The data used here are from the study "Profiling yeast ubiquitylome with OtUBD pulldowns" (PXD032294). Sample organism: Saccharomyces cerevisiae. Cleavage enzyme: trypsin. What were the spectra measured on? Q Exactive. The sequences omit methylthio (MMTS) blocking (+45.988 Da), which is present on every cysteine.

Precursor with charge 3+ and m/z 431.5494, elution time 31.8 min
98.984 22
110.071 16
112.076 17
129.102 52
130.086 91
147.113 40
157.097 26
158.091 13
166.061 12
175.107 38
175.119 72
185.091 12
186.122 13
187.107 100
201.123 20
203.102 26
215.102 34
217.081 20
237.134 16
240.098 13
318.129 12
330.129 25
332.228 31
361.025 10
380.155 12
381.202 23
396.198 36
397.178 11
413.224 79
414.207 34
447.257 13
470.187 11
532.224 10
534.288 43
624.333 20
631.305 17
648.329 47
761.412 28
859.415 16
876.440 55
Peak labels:
y1 +K 147.11
y3 +GK 332.23
y4 +D 447.26
y5 +S 534.29
y6 +N 648.33
y7 +L 761.41
y8 +D 876.44
b2 +TT 203.10
b3 +D 318.13
b5 +VD 532.22
y1-H2O 129.10
y1-NH3 130.09
y6-NH3 631.31
y8-NH3 859.42
b2-H2O 185.09
a2 175.11
internal GK 186.12
internal DV-CO 187.11
internal DV 215.10
internal TD 217.08
internal DVD 330.13
Best candidate: TTDVDLNSDGKK
Reliability: 0.99
Next best: nothing close
Formula: C52H89N15O23; Precursor mass error: +0.6 ppm; Bonds covered: 9 of 11; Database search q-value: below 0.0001; From protein: Ubiquitin-binding protein CUE5 (CUE5, Q08412); Protein positions: 29-40; Protein's organism: Saccharomyces cerevisiae; Precursor neutral mass: 1291.626 Da; Order not shown by the fragments: G10-K11